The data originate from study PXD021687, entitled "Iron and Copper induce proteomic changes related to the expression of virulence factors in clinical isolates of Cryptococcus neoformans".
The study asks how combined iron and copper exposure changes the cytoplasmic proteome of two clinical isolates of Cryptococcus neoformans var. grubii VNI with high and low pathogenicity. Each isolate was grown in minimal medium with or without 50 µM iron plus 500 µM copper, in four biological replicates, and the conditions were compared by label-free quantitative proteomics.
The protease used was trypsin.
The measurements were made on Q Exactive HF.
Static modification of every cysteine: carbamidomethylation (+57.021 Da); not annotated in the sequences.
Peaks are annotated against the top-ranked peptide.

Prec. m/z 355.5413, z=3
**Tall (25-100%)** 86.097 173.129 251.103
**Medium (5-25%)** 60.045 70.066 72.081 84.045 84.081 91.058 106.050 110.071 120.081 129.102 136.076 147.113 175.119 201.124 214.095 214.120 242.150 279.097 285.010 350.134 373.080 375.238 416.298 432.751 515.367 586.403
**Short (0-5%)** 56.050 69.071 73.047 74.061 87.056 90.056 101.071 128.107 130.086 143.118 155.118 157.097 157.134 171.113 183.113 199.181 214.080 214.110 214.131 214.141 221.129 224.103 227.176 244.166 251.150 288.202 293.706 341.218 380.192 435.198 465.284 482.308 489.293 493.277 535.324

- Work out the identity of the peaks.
  175.119 → y1 +R
288.202 → y2 +I
416.298 → y3 +K
515.367 → y4 +V
586.403 → y5 +A
293.706 → y5++
375.238 → y6++ +Y
432.751 → y7++ +D
489.293 → y8++ +I
201.124 → b2 +SI
183.113 → b2-H2O
60.045 → a1
173.129 → a2
143.118 → int(AV-CO)
171.113 → int(AV)
251.103 → int(DY-CO)
279.097 → int(DY)
350.134 → int(DYA)
72.081 → immonium V
84.081 → immonium K-NH3
86.097 → immonium L/I
136.076 → immonium Y

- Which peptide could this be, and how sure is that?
  SIDYAVKIR
Probability: 99%
Alternatives: nothing close

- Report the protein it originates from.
  Probable electron transfer flavoprotein subunit beta (CNAG_01870, J9VXD6), residues 18 to 26.

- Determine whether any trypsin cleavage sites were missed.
  Number missed: 1, directly after K7.

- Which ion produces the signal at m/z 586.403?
  The identity of the m/z 586.403 peak is y5: the last 5 residues (AVKIR), charge 1+.